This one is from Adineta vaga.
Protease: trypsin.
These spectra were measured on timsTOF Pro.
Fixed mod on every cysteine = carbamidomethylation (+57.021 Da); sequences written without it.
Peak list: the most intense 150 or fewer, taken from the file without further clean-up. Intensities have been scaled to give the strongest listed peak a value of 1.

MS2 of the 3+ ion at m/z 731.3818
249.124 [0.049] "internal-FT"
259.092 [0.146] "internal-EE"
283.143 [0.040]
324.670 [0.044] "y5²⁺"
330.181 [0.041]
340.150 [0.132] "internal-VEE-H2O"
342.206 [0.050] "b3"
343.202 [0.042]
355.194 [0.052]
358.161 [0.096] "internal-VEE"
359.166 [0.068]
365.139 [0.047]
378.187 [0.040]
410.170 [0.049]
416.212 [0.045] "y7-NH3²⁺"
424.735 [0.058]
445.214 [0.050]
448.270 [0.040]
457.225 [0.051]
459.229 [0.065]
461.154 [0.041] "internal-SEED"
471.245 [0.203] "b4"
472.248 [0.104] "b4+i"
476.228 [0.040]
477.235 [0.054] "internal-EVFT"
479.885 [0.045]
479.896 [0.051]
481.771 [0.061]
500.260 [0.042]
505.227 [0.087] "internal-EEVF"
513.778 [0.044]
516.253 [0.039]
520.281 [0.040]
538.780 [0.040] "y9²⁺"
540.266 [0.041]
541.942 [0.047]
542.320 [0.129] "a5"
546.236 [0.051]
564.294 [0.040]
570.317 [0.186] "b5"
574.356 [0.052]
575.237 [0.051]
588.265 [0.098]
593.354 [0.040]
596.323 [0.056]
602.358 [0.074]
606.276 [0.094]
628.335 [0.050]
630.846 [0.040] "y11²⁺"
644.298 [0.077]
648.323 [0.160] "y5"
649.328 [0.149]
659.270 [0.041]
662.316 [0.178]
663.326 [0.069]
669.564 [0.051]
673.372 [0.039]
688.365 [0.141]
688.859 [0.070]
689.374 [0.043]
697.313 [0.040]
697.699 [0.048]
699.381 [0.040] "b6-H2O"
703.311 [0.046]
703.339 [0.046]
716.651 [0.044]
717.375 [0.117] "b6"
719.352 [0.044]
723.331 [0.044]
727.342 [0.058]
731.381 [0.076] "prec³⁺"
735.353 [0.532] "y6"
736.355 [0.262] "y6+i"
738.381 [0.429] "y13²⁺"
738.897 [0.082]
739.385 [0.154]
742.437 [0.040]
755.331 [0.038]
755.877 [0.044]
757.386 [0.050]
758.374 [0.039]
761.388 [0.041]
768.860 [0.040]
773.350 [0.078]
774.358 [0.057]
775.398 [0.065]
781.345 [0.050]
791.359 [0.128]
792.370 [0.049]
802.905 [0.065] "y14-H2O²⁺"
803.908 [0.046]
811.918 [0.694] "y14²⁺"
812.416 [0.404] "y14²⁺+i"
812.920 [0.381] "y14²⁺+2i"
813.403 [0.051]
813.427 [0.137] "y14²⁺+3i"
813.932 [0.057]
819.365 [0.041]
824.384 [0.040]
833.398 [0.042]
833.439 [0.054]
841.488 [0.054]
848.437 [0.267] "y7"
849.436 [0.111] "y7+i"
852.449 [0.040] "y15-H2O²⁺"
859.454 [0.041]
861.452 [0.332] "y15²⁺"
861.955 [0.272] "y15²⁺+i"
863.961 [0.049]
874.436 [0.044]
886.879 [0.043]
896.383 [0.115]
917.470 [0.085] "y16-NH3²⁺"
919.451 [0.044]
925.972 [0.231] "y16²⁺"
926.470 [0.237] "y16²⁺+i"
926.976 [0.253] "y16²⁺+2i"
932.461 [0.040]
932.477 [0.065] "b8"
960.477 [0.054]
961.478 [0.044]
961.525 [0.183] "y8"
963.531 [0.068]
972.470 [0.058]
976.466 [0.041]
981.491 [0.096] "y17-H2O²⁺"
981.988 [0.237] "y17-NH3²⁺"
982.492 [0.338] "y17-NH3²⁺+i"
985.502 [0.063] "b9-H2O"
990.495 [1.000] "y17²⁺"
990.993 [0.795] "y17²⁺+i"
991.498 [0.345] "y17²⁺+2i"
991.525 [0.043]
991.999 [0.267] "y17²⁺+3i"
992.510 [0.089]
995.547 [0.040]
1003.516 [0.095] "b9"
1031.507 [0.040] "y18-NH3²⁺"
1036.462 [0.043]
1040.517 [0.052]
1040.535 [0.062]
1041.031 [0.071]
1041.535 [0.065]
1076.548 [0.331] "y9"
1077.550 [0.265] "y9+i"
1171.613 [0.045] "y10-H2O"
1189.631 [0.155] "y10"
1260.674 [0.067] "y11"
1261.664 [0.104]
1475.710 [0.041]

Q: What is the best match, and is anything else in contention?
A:
- LVEEVFTNAIDLLSEEDKK [very strong]